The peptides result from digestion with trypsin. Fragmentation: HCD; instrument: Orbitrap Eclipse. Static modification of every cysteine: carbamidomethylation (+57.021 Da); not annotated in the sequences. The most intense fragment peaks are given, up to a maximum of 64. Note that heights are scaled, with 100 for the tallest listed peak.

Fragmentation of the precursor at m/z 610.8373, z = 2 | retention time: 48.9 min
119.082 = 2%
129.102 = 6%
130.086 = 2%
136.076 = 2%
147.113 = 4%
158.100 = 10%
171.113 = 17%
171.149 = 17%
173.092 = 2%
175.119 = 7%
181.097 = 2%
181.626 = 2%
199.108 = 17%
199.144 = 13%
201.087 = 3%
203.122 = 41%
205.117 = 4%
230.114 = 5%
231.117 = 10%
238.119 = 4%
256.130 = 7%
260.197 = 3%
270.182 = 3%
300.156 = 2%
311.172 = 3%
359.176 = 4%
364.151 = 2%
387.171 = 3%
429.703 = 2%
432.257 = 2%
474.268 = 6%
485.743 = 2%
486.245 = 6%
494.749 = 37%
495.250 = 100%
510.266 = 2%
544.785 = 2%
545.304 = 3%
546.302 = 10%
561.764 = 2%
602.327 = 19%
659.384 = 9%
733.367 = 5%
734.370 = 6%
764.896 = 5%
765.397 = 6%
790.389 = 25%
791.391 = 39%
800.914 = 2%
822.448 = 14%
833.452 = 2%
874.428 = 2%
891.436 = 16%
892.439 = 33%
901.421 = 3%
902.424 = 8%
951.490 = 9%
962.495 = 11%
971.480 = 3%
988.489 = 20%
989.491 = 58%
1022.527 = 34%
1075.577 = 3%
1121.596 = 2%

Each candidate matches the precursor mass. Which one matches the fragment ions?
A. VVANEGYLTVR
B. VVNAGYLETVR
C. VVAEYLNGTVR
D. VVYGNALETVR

C, namely VVAEYLNGTVR. Totals of matched b and y ions: 6 for A, 4 for B, 10 for C and 4 for D.

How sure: 99%
Peak identities: 136.08 [immonium Y], 171.15 [a2], 175.12 [y1], 199.14 [b2], 270.18 [b3], 300.16 [int VAE], 364.15 [int AEY], 432.26 [y4], 546.30 [y5], 602.33 [precursor-17^2], 659.38 [y6], 822.45 [y7], 951.49 [y8], 1022.53 [y9], 1121.60 [y10]
Apparently also in the isolation window: MVPTGMGAGLER (2+), giving 231.12 [b2], 474.27 [y4], 545.30 [y5], 733.37 [y7], 790.39 [y8], 891.44 [y9], 988.49 [y10]